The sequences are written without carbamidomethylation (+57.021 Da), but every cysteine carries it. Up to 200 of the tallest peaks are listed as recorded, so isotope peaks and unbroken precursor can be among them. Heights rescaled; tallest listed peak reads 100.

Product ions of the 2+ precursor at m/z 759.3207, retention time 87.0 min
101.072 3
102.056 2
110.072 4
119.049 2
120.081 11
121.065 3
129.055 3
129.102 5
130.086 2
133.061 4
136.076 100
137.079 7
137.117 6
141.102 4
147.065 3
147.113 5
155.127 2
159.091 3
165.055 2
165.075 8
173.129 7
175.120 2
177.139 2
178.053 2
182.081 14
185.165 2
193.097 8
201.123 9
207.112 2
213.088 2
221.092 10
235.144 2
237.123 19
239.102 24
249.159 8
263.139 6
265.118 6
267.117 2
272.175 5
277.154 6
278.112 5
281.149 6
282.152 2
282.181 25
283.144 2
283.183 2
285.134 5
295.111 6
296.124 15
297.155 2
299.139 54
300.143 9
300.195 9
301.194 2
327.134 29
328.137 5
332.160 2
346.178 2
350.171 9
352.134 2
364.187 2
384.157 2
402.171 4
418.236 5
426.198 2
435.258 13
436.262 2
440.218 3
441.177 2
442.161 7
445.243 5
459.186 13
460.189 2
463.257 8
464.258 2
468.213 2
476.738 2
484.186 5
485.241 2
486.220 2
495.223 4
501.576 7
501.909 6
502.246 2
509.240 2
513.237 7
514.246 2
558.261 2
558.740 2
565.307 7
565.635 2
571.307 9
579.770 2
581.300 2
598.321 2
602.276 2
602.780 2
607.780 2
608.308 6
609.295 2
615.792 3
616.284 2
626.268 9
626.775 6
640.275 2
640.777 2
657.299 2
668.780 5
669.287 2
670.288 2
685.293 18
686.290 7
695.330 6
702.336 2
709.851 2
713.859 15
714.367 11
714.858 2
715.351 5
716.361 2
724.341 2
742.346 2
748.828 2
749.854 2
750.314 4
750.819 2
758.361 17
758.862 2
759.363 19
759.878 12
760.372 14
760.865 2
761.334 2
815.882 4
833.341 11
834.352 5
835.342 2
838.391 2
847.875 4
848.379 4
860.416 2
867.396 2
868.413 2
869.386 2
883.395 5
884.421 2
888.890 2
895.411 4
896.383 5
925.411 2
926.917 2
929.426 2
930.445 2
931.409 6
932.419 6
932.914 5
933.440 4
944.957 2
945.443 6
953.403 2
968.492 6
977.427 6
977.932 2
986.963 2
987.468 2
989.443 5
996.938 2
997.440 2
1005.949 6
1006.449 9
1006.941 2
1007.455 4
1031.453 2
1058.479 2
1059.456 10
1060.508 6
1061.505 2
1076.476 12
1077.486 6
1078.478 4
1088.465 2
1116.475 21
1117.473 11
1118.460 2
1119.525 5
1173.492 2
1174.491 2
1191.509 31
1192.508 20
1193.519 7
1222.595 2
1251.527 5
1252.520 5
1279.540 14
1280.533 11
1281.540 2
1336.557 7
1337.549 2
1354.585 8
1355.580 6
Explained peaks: Imm-Y at 136.076 | a(2)+ at 299.139 | y(11)+ at 1191.509 | b(2)+ at 327.134 | y(2)+ at 239.102 | b(10)+ at 1116.475 | y(11)+ isotope at 1192.508 | b(5)+ at 685.293 | b(11)+ at 1279.540 | y(1)+ at 182.081 | y(4)+ at 459.186 | y(10)+ at 1076.476 | y(8)+ at 833.341 | b(10)+ isotope at 1117.473 | b(11)+ isotope at 1280.533 | y(2)-H2O+ at 221.092 | b(9)+ at 1059.456 | a(2)+ isotope at 300.143 | y(12)+ at 1354.585 | Imm-Y isotope at 137.079 | b(12)+ at 1336.557 | y(11)+ 2nd isotope at 1193.519 | b(3)+ at 442.161 | y(10)+ isotope at 1077.486 | y(12)+ isotope at 1355.580 | internal GGY at 278.112 | b(2)+ isotope at 328.137 | y(8)+ isotope at 834.352 | b(8)+ at 896.383 | b(12)++ at 668.780 | y(9)+ at 989.443 | p-H2O++ at 750.314 | y(9)++ at 495.223 | y(3)+ at 402.171 | p-H2O++ isotope at 750.819 | y(11)-H2O+ at 1173.492 | y(4)-H2O+ at 441.177 | b(10)++ at 558.740 | y(4)+ isotope at 460.189 | b(11)+ 2nd isotope at 1281.540 | b(11)++ at 640.275 | b(11)++ isotope at 640.777 | a(9)+ at 1031.453 | b(12)++ isotope at 669.287 | y(11)-H2O+ isotope at 1174.491 | y(10)-H2O+ at 1058.479 | a(5)+ at 657.299 | y(3)-H2O+ at 384.157
Call: YYDSRPGGYGYGY 99%
Molecular formula: C71H88N16O22
Intensity explained: 44%
Organism: Homo sapiens
Order not shown by the fragments: P6-G8

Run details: The specimen is from Homo sapiens. Experimental condition: material: FFPE prostate tissue; extract: whole cell protein extract; method: super-SILAC spike-in, SAX fractionation, Q Exactive. Fragment ions were generated by HCD.